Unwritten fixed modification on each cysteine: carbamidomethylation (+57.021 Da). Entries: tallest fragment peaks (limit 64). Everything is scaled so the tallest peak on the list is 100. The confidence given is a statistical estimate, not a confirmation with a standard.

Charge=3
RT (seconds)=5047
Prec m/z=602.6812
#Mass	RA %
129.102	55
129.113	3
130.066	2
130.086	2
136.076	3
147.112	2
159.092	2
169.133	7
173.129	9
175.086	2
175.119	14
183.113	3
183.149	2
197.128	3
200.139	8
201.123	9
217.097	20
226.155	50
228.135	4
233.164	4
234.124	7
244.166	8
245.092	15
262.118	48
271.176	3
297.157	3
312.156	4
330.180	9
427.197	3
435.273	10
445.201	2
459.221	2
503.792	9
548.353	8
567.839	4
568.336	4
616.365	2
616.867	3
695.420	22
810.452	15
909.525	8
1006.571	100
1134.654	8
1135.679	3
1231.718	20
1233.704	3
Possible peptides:
1) FNISLPKPVDFIFLR 99%
Calculated monoisotopic mass: 1805.0240 Da
Explained intensity: 77%
Bonds covered: 10 of 14
Protein: GDP-Man:Man(3)GlcNAc(2)-PP-Dol alpha-1,2-mannosyltransferase (DPMN_107169, A0A9D4K6D4)
Location: 101-115
Species: Dreissena polymorpha
Order not shown by the fragments: F1-N2, I3-L5, F13-L14
Annotated peaks:
ion	m/z
y(1)	175.119
y(3)	435.273
y(4)	548.353
y(5)	695.420
y(6)	810.452
y(7)	909.525
y(8)	1006.571
y(8)²⁺	503.792
y(9)	1134.654
y(9)²⁺	567.839
y(10)	1231.718
y(10)²⁺	616.365
b(2)	262.118
y(2)-NH3	271.176
b(2)-NH3	245.092
b(4)-NH3	445.201
a(2)	234.124
internal-PV-CO	169.133
internal-IS-CO	173.129
internal-IS-H2O	183.113
internal-PV	197.128
internal-NI-CO	200.139
internal-IS	201.123
internal-PK	226.155
internal-NI	228.135
internal-PVD	312.156
internal-PVDF	459.221
immonium R	129.113
y(9)²⁺+i	568.336
y(10)²⁺+i	616.867

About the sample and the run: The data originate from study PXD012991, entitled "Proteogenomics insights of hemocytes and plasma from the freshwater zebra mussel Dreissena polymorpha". The sample was prepared from Dreissena polymorpha. Protease: trypsin. Measurements were performed with Q Exactive as the instrument.